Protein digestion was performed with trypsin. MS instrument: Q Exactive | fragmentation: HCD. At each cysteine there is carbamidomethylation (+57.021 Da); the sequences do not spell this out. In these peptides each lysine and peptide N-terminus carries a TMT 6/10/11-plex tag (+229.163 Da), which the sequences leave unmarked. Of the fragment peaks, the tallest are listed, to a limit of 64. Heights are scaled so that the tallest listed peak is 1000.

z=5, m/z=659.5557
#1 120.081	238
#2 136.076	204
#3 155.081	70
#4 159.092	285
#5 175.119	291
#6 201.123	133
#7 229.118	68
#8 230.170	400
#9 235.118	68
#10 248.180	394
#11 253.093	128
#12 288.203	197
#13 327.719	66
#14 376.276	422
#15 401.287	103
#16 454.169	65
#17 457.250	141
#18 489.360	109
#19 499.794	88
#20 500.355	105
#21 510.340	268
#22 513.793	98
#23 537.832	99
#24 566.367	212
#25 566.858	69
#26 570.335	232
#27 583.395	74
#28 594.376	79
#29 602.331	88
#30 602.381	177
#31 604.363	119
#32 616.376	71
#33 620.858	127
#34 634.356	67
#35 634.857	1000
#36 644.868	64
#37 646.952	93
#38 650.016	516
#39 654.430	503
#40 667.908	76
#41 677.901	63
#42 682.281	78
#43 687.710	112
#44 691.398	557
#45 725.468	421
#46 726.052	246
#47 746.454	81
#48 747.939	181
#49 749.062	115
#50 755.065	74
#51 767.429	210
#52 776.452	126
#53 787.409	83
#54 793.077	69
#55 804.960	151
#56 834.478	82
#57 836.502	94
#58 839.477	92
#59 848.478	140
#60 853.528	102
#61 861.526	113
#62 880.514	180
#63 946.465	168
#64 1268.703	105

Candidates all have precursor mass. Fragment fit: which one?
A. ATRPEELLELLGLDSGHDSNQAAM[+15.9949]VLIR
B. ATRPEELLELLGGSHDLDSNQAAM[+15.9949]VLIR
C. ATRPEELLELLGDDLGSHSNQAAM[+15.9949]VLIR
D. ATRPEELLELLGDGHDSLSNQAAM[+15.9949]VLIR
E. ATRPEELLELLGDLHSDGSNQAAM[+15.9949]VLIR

ATRPEELLELLGGSHDLDSNQAAM[+15.9949]VLIR (B). The number of matched b and y ions is 16 for A, 19 for B, 15 for C, 15 for D and 15 for E.

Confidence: 99%
Explained peaks: y1 = 175.12; int(DL-CO) = 201.12; int(DL) = 229.12; tag ion = 230.17; int(HD) = 253.09; y2 = 288.20; y3 = 401.29; b6++ = 457.25; y4 = 500.36; b7++ = 513.79; b8++ = 570.34; y5-CH4SO = 583.40; b9++ = 634.86; b16+++ = 650.02; y6-CH4SO = 654.43; b17+++ = 687.71; b10++ = 691.40; y7-CH4SO = 725.47; b18+++ = 726.05; b11++ = 747.94; b19+++ = 755.07; b5-NH3 = 767.43; b12++ = 776.45; b20+++ = 793.08; b13++ = 804.96; b14-H2O++ = 839.48; b14++ = 848.48; y8-CH4SO = 853.53; b9 = 1268.70